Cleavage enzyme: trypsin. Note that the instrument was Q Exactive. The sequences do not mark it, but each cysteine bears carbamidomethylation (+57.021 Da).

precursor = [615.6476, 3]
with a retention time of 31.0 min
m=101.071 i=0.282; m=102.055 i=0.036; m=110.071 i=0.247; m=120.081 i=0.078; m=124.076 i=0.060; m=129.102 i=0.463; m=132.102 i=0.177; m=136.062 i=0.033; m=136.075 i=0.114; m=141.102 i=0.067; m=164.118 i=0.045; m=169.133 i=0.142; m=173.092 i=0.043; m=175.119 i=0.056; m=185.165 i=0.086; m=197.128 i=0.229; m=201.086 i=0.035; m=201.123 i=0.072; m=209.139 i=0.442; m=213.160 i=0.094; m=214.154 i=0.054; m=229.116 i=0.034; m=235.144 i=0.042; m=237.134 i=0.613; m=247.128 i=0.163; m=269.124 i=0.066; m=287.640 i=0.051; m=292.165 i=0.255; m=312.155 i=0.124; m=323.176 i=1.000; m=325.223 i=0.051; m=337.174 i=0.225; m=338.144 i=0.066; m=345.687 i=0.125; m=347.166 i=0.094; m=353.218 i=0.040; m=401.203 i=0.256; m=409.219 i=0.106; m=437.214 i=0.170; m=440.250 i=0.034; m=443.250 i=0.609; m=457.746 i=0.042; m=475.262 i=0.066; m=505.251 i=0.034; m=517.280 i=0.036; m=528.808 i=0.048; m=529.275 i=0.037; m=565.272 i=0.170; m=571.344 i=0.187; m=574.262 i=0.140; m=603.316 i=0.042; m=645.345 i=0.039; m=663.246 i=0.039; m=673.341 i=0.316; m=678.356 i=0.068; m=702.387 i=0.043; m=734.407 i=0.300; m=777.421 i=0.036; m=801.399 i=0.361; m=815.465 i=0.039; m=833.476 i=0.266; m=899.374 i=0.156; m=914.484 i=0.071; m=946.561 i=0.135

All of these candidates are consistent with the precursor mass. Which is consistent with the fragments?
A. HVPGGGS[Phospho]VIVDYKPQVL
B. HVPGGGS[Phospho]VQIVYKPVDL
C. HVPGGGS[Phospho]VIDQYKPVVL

Option B: HVPGGGS[Phospho]VQIVYKPVDL.

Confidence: 99%
Matched peaks: Imm-Q at 101.071; Imm-H at 110.071; y1 at 132.102; Imm-Y at 136.075; internal-VP-CO at 169.133; internal-IV-CO at 185.165; internal-VP at 197.128; a2 at 209.139; internal-IV at 213.160; y2-H2O at 229.116; b2 at 237.134; y2 at 247.128; internal-PGGG at 269.124; b7-H3PO4++ at 287.640; internal-YK at 292.165; internal-PVD at 312.155; internal-KPV at 325.223; b8-H3PO4++ at 337.174; b9-H3PO4++ at 401.203; internal-KPVD at 440.250; y4 at 443.250; b10-H3PO4++ at 457.746; b6 at 505.251; y9-H2O++ at 528.808; y5 at 571.344; b8-H3PO4 at 673.341; y6 at 734.407; b9-H3PO4 at 801.399; y7-H2O at 815.465; y7 at 833.476; b9 at 899.374; b10-H3PO4 at 914.484; y8 at 946.561